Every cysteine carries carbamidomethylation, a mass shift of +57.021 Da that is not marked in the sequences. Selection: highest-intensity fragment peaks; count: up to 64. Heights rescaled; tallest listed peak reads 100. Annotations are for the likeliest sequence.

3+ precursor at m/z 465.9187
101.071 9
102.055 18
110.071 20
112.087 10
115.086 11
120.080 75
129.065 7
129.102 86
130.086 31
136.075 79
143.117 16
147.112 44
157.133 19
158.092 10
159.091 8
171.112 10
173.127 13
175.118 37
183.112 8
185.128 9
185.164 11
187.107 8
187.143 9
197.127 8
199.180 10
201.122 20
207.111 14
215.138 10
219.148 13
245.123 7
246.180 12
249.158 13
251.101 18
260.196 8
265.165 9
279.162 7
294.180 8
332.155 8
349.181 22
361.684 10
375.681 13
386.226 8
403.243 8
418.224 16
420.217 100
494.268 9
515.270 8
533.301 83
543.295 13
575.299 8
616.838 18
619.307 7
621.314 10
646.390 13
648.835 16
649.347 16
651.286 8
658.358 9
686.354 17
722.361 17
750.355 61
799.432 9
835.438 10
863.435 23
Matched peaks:
ion	m/z
y1	175.12
y3	349.18
y4	420.22
y5	533.30
y6	646.39
y10++	575.30
y11++	648.84
b3	403.24
b5	621.31
b6	750.36
b6++	375.68
b7	863.44
y1-NH3	158.09
y2-NH3	245.12
y3-NH3	332.16
y11-CH4SO++	616.84
b6-CH4SO	686.35
a2	219.15
a6	722.36
a7	835.44
int(IA-CO)	157.13
int(IA)	185.13
imm. E	102.06
imm. R-NH3	112.09
imm. F	120.08
Suggested sequence: VFRAM[Oxidation]ELIASSR, probability 0.99
Mods: oxidation on M5 | Chemical formula: C60H102N18O18S | Calculated mass: 1394.7340 Da | Matched intensity: 50% | Bond coverage: 9 of 11 | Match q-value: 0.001 | Observed mass: 1394.734 Da | Order not shown by the fragments: A4-M5

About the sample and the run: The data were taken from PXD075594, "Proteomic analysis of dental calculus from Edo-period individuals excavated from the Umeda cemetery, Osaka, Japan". Experimental condition: organism: Homo sapiens; material: dental calculus (archaeological). The proteins were cleaved with trypsin. Acquired on Q Exactive Plus with HCD.